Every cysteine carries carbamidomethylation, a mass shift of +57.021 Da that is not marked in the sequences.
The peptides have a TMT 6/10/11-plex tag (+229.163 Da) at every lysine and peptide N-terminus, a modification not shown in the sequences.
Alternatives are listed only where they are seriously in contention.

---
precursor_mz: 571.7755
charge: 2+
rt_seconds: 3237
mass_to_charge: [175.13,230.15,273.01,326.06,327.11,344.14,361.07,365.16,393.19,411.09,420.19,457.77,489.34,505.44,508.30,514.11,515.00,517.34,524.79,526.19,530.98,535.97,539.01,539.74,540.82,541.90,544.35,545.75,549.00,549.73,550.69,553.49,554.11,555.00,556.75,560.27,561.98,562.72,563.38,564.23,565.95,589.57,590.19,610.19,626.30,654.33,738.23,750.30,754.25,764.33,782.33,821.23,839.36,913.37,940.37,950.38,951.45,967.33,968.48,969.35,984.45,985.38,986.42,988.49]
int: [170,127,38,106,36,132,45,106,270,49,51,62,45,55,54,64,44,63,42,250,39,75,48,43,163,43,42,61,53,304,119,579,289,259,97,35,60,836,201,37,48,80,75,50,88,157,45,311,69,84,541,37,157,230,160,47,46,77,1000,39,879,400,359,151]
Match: YCTQGER
Assignment confidence: very high
Mods: only the fixed ones
Formula: C44[13C]4H76N13[15N]O16S
Explained intensity: 40%
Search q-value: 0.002
Specificity: one end was not made by the enzyme
Residues the ladder does not order: none
What each peak is: 175.13 is y(1); 344.14 is y(3)-17; 361.07 is y(3); 365.16 is a(1); 393.19 is b(1); 489.34 is y(4); 562.72 is prec-18^2; 590.19 is y(5); 626.30 is a(3); 654.33 is b(3); 750.30 is y(6); 764.33 is b(4)-18; 782.33 is b(4); 839.36 is b(5); 950.38 is b(6)-18; 968.48 is b(6); 969.35 is b(6) 13C

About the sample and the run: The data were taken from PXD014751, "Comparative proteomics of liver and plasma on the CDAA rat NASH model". Taxon: Rattus norvegicus. Recorded for this sample: strain: Han Wistar (RjHan:WI); time: 12 weeks on diet; diet: CDAA and CSAA animals mixed in one TMT plex. The proteins underwent trypsin digestion. Fragmentation by CID; spectra measured on Orbitrap Fusion Lumos. Expect fragment mass errors of up to 0.5 m/z.